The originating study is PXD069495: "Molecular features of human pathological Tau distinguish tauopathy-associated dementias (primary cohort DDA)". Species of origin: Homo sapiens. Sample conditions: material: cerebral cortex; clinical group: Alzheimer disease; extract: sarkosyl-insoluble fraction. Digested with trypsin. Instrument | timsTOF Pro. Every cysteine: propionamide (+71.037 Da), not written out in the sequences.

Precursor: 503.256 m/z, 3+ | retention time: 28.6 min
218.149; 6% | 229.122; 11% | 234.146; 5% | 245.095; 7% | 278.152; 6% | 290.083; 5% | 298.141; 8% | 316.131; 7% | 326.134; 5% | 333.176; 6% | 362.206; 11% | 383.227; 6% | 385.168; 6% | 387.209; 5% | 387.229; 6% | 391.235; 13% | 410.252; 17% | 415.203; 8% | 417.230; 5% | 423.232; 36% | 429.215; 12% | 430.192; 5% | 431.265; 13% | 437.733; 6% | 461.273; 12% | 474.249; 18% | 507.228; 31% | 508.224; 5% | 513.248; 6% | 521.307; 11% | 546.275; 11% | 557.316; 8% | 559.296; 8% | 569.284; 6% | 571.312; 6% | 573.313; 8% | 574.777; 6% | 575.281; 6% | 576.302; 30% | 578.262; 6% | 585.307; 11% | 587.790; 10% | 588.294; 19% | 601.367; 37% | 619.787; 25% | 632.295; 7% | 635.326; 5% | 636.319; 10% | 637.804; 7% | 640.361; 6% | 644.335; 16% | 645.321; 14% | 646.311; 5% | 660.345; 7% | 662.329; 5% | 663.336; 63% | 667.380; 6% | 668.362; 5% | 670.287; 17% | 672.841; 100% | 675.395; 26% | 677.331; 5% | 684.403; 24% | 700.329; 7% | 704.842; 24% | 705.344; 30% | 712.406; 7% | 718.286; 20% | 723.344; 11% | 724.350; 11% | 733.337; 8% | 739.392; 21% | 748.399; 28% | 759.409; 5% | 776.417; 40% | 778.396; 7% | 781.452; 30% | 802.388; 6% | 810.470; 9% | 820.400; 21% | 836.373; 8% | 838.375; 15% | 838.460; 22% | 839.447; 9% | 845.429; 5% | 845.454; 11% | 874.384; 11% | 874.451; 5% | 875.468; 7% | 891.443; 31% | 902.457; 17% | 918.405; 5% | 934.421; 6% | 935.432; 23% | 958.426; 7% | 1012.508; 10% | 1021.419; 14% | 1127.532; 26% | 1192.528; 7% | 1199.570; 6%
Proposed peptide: VGLM[+15.9949]RPPAYCDAK
Reliability: confident
Modifications: oxidation on M4; Molecular formula: C65H106N18O19S2; Intensity explained: 27%; Observed mass: 1506.746 Da; Order taken from the database: G2-L3, P7-A8, A12-K13
Peak labels: y2+ at 218.149; b5-H2O++ at 278.152; y3+ at 333.176; y4+ at 507.228; y9++ at 546.275; b5+ at 573.313; y10-CH4SO++ at 587.790; b10++ at 588.294; y10++ at 619.787; y5+ at 670.287; y12-CH4SO++ at 672.841; y12++ at 704.842; y12++ 13C at 705.344; a8+ at 810.470; y7+ at 838.375; b8+ at 838.460; y8-NH3+ at 918.405; y8+ at 935.432